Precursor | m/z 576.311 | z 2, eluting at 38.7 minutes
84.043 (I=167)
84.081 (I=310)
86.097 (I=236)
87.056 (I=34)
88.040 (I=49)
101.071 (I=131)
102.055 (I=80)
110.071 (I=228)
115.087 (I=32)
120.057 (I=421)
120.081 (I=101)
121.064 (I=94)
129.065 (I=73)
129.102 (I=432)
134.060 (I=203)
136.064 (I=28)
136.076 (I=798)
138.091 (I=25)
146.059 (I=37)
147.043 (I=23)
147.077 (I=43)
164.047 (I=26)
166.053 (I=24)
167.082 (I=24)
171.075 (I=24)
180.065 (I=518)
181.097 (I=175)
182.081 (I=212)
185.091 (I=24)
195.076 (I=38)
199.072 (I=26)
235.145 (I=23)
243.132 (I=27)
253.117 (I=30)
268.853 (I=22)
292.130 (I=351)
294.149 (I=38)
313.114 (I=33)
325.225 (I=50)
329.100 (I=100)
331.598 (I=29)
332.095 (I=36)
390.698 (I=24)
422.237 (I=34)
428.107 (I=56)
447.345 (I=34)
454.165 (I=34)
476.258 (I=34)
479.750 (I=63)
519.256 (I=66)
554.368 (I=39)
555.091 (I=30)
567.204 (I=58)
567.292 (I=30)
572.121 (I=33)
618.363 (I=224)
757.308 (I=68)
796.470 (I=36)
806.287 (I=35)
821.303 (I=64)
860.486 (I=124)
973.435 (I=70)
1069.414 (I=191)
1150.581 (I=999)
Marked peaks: 84.043 (E-H2O immonium), 84.081 (K-NH3 immonium), 86.097 (L/I immonium), 101.071 (Q immonium), 102.055 (E immonium), 136.076 (Y immonium), 166.053 (y1), 292.130 (b2), 294.149 (y2), 325.225 (internal PVK), 422.237 (y3), 554.368 (y5-CH4SO), 618.363 (y5), 860.486 (y7)
Possible sequences: {"YQIEPVKKM(+15.99)": 0.90}
Modifications: oxidation on M9 | Formula: C52H86N12O15S | Calculated mass: 1150.6056 Da | Intensity explained: 34% | Species: Homo sapiens | Order not shown by the fragments: Y1-Q2, I3-E4, P5-V6

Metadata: The sample material stems from Homo sapiens. Recorded for this sample: extract: MHC class I immunoprecipitated peptides. Prep note: protease digestion skipped. Instrument: orbitrap.